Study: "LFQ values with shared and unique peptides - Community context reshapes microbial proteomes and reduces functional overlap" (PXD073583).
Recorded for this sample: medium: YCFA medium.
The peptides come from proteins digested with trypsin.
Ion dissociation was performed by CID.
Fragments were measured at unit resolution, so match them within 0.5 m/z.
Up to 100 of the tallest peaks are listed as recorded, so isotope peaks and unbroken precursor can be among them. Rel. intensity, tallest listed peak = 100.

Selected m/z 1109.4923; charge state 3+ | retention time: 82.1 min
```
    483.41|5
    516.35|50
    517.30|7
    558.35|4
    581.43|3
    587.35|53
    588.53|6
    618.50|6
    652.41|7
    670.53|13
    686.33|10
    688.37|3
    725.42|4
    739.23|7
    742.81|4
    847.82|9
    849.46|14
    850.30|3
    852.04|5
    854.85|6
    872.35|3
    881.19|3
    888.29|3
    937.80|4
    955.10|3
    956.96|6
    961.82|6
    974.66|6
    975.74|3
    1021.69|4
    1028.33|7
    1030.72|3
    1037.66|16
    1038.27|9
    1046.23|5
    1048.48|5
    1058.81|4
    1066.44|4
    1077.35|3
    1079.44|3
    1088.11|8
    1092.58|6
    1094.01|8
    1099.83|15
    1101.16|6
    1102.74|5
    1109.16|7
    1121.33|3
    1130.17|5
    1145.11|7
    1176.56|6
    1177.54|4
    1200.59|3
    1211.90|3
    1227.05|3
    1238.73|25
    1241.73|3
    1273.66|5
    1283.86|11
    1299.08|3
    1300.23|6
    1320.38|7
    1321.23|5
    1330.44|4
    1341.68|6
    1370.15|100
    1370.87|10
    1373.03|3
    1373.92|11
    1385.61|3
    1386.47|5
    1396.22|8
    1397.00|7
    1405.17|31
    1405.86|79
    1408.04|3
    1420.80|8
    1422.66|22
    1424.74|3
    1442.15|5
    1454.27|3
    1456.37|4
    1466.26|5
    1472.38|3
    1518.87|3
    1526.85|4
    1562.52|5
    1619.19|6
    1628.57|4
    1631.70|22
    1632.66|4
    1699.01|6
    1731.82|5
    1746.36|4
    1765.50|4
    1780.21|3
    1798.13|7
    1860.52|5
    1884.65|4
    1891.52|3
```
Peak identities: 1370.15 (b25^2), 1405.86 (b26^2), 587.35 (y5), 516.35 (y4), 1631.70 (b15), 1037.66 (y9), 849.46 (y7), 686.33 (y6), 847.82 (y15^2), 517.30 (y4 isotope), 956.96 (y17^2), 588.53 (y5 isotope), 974.66 (b10), 1176.56 (y20^2), 483.41 (b5), 1021.69 (y18^2), 1632.66 (b15 isotope), 850.30 (y7 isotope), 975.74 (b10 isotope)
Top candidate: VNAVVSSMDAFYEAFDIQEGDGMYVAPEDR as its M+1 isotope - very likely
Modified residues: none; Calculated mass: 3324.4591 Da; Species: Butyrivibrio fibrisolvens; Stretches of unproven order: V1-V5, S6-A10, F11-Y12, A14-F15, D16-D21, G22-M23, P27-R30